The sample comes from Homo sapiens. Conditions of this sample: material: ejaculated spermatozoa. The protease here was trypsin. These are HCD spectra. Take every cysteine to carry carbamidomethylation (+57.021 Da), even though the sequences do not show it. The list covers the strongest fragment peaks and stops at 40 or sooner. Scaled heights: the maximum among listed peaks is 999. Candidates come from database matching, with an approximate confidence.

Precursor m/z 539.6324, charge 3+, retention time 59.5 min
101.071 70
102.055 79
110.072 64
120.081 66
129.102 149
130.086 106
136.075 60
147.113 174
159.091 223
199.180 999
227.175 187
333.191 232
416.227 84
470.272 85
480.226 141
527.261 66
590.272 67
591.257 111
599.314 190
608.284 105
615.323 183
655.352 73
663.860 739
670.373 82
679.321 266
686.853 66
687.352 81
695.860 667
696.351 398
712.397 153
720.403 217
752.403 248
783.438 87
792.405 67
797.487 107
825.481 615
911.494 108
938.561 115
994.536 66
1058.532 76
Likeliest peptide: LIIRAEELAQM(ox)WK 99%
Modified residues: oxidation on M11
Monoisotopic mass: 1615.8756 Da
Precursor mass error: -0.1 ppm
Matched intensity: 81%
Bond coverage: 8 of 12
Observed mass: 1615.875 Da
Order not fixed by the main ion series: I3-E7
Peaks accounted for:
101.071	immonium Q
102.055	immonium E
129.102	y1-H2O
130.086	y1-NH3
147.113	y1
159.091	immonium W
199.180	a2
227.175	b2
333.191	y2
416.227	y3-CH4SO
470.272	int IRAE
480.226	y3
590.272	y4-H2O
591.257	y4-NH3
608.284	y4
615.323	y5-CH4SO
663.860	y11-CH4SO²⁺
679.321	y5
686.853	y11-H2O²⁺
687.352	y11-NH3²⁺
695.860	y11²⁺
720.403	y12-CH4SO²⁺
752.403	y12²⁺
792.405	y6
797.487	a7
825.481	b7
938.561	b8